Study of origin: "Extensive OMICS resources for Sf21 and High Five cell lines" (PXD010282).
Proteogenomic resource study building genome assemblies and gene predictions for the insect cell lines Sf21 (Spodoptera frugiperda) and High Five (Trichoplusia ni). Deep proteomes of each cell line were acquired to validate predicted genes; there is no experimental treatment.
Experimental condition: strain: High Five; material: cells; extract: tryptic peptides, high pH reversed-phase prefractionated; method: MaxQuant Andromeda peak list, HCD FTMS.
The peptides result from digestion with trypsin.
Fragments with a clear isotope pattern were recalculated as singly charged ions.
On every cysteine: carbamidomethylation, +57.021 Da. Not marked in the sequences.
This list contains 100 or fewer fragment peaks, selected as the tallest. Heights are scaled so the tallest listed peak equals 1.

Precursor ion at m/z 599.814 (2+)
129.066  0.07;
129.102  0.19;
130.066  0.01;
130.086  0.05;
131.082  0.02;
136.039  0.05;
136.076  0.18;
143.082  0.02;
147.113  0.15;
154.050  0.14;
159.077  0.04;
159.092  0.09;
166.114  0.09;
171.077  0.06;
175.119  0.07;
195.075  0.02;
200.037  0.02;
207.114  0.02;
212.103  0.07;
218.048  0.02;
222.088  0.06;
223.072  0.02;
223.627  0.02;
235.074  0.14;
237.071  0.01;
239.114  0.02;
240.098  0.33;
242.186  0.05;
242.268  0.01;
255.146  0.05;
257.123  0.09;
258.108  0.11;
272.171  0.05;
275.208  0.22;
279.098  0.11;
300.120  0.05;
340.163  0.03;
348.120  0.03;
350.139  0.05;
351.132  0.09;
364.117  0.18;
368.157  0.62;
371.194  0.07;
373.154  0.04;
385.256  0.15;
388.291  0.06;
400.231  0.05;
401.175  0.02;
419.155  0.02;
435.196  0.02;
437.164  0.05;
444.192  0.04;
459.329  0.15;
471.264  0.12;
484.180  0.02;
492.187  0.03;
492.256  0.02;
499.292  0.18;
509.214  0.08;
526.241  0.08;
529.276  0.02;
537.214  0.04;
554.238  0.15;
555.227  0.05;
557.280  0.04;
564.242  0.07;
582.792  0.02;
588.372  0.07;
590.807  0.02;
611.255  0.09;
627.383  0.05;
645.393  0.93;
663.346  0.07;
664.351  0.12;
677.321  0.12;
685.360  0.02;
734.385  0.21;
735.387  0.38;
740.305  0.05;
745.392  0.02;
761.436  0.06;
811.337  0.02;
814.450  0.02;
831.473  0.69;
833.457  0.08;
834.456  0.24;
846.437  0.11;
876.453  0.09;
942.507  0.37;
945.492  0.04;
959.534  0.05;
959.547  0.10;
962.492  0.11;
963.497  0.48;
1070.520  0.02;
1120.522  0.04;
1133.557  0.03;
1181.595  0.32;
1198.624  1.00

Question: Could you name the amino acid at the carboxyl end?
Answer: Lysine, symbol K.

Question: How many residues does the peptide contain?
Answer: Its length is 10 residues.

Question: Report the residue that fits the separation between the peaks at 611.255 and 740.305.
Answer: A difference of 129.050 is observed; it matches glutamate (E), residue mass 129.043.

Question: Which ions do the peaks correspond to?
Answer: y1 (147.113); y2 (275.208); y3 (388.291); y4 (459.329); y5 (588.372); y6 (645.393); y7 (831.473); y8 (959.534); b2 (240.098); b3 (368.157); b4 (554.238); b5 (611.255); b6 (740.305); b7 (811.337); y1-H2O (129.102); y1-NH3 (130.086); y6-H2O (627.383); y7-NH3 (814.450); y8-NH3 (942.507); y8-H2O 2+ (471.264); b2-H2O (222.088); b2-NH3 (223.072); b3-NH3 (351.132); b4-NH3 (537.214); a2 (212.103); a3 (340.163); a4 (526.241); parent-H2O 2+ (590.807); parent (1198.624); int. LK (242.186); int. QQ (257.123); int. GEA (258.108); int. GEAL (371.194); int. WGE (373.154); W immonium (159.092)

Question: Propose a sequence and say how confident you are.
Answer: (-17.03)-QQQWGEALKK (confidence 99%)

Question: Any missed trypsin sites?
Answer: 1, namely after K9.